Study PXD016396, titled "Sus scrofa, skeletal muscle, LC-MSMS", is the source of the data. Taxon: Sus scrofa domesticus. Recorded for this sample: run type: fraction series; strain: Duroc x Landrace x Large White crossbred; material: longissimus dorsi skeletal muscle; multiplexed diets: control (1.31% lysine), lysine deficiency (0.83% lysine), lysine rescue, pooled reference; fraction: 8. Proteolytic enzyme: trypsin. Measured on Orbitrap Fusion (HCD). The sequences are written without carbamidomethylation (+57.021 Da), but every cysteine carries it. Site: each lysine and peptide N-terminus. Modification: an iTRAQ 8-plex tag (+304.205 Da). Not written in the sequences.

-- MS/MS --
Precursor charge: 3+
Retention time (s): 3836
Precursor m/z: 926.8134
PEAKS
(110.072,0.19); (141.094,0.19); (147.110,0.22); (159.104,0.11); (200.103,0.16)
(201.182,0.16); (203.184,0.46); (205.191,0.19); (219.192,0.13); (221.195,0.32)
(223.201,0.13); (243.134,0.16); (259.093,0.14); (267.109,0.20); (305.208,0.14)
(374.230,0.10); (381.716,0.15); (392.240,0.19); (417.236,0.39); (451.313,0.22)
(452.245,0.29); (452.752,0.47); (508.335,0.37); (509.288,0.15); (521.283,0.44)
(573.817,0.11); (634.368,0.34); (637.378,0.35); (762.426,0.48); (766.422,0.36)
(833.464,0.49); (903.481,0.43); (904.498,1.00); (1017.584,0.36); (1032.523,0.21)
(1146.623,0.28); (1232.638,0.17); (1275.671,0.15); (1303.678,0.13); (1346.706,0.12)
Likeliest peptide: SEIQAALEEAEASLEHEEGK 50%; alternatively SELQAALEEAEASLEHEEGK 50%
Leucine and isoleucine cannot be told apart here.
Neutral mass: 2777.418 Da
Peak labels under the best match: 451.313: y1, 508.335: y2, 637.378: y3, 766.422: y4, 903.481: y5, 452.245: y5^2, 1032.523: y6, 1232.638: y8, 1303.678: y9, 392.240: b1, 521.283: b2, 634.368: b3, 762.426: b4, 833.464: b5, 904.498: b6, 1017.584: b7, 1146.623: b8, 1275.671: b9, 1346.706: b10, 200.103: internal QA, 243.134: internal EI, 259.093: internal EE, 267.109: internal EH, 110.072: Imm-H